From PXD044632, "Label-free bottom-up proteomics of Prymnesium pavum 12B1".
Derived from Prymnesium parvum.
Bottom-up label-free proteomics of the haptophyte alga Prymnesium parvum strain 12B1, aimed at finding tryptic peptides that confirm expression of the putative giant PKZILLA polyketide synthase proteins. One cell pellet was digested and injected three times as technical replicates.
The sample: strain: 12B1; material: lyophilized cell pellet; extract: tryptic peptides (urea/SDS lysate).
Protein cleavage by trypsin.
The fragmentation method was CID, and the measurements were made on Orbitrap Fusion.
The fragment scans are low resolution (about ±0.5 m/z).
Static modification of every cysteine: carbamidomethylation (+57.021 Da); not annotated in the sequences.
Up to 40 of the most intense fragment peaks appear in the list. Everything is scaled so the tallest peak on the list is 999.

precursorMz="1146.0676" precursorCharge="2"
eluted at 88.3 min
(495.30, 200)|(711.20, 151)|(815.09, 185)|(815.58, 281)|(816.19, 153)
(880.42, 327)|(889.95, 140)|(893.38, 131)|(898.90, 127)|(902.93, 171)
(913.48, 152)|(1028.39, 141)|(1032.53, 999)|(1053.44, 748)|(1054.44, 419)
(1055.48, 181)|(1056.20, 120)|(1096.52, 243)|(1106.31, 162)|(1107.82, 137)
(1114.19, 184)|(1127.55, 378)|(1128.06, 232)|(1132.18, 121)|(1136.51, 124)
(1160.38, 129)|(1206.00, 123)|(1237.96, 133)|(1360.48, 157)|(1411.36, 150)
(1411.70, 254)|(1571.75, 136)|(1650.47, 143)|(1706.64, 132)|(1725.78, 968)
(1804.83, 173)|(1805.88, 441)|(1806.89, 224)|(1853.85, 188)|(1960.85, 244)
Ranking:
  VKPIGAPGCPFASEGDYVDALK [high, 90%]
Elemental formula: C103H159N25O32S
Precursor mass error: -4.2 ppm
Matched intensity: 41%
Bonds covered: 9 of 21
Taxon: Prymnesium parvum
Observed mass: 2290.121 Da
Residues whose order the peaks leave open: V1-K2, P3-I4, C9-A12, S13-E14, G15-D19, A20-K22
Ion assignments: 495.30 -> b(5) | 815.09 -> y(15)(2+) | 880.42 -> y(8) | 889.95 -> y(17)-H2O(2+) | 898.90 -> y(17)(2+) | 1032.53 -> y(20)(2+) | 1096.52 -> y(10) | 1411.70 -> y(13) or b(14) | 1571.75 -> y(14) | 1725.78 -> y(16) | 1853.85 -> y(18) | 1960.85 -> b(19)